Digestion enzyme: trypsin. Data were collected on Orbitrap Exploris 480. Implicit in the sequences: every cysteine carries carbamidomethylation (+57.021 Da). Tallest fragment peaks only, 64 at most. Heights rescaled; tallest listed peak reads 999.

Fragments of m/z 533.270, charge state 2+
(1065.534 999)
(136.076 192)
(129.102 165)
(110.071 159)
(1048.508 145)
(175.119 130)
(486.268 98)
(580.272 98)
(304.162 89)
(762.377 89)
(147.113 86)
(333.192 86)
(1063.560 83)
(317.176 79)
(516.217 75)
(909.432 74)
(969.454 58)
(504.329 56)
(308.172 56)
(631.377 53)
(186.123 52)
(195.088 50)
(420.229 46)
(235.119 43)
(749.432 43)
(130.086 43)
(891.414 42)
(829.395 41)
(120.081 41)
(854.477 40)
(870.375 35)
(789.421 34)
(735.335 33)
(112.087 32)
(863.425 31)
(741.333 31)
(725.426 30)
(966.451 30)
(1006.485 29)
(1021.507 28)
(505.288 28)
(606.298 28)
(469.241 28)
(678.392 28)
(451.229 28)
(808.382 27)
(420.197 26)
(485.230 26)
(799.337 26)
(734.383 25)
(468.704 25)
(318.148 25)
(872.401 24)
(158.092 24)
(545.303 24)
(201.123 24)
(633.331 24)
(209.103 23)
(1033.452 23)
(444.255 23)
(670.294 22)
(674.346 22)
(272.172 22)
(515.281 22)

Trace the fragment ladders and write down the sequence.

The precursor ion (m/z 533.270, charge 2+) has a neutral mass of 1064.525 Da.

y ions: C-terminus first, starting mass water plus a proton (19.018):
y1 175.119: +156.101 = R
y2 304.162: +129.043 = E
y4 580.272: +276.110 = a gap consistent with E + F
y6 808.382: +228.110 = a gap consistent with D + L/I, or E + V, or M + P
y7 909.432: +101.050 = T
How far from the last y ion to MH+? 156.10 = R

b series, read from the N-terminus, starting from a proton (1.007):
b(n) 486.268: +485.261 = a gap that this step does not resolve
b(n) 633.331: +147.063 = F
b(n) 762.377: +129.046 = E
b(n) 891.414: +129.037 = E
MH+ less water exceeds the last b ion by 156.11, corresponding to R

Combined: RT<gap 228.110>FEER. These steps give only the mass of each gap.

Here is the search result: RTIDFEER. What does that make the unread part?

ID accounts for the 228.110 gap (calc. 228.111).
Calculated mass 1064.525 Da; observed 1064.525 Da.

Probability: 99%
Peak identities: 1065.53 (parent); 175.12 (y1); 486.27 (b4); 580.27 (y4); 304.16 (y2); 762.38 (b6); 909.43 (y7); 891.41 (b7); 120.08 (imm(F)); 112.09 (imm(R-NH3)); 863.43 (a7); 469.24 (b4-NH3); 808.38 (y6); 734.38 (a6); 158.09 (y1-NH3); 633.33 (b5)